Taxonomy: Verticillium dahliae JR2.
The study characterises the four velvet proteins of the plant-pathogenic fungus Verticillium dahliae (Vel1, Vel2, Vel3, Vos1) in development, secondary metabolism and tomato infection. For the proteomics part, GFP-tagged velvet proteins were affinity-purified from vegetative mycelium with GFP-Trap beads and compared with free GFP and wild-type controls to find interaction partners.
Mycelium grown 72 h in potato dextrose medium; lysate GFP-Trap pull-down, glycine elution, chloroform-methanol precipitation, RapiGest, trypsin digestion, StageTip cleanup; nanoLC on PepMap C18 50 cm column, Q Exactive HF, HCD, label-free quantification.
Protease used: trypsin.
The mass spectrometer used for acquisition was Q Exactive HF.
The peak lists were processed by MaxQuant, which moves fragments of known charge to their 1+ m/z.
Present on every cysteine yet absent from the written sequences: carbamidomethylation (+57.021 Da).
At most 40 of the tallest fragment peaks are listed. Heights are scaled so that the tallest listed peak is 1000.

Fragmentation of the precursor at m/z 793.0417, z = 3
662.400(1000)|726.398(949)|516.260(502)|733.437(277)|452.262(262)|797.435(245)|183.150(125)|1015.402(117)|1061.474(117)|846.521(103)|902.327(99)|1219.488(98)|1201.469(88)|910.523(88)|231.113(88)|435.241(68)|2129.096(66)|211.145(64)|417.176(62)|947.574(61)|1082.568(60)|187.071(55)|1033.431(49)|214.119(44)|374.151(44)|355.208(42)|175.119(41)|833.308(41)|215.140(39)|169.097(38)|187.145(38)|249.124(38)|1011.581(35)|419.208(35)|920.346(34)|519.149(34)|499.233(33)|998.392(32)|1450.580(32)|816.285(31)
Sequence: VNCEDNTSLGEFTLAPIPPM[Oxidation]R (confidence 99%)
Mods: oxidation on M20
Formula: C101H161N27O35S2
Theoretical neutral mass: 2376.1090 Da
Precursor mass error: -2.4 ppm
Share of listed intensity explained: 88%
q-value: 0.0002
Neutral mass: 2376.103 Da
Stretches of unproven order: V1-N2, E4-T7, G10-E11, F12-T13, P16-I17, P19-M20
Marked peaks:
m/z 662.400: y6-CH4SO
m/z 726.398: y6
m/z 516.260: y4
m/z 733.437: y7-CH4SO
m/z 452.262: y4-CH4SO
m/z 797.435: y7
m/z 183.150: int PI-CO
m/z 846.521: y8-CH4SO
m/z 902.327: b8-H2O
m/z 1219.488: b11
m/z 910.523: y8
m/z 231.113: int FT-H2O
m/z 211.145: int PI
m/z 947.574: y9-CH4SO
m/z 187.071: int GE
m/z 1033.431: b9
m/z 214.119: b2
m/z 374.151: b3
m/z 355.208: y3-CH4SO
m/z 175.119: y1
m/z 833.308: b7
m/z 215.140: int TL
m/z 169.097: int AP
m/z 187.145: int TL-CO
m/z 249.124: int FT
m/z 419.208: y3
m/z 920.346: b8
m/z 519.149: int NCED
m/z 499.233: y4-NH3
m/z 1450.580: b13-NH3
m/z 816.285: b7-NH3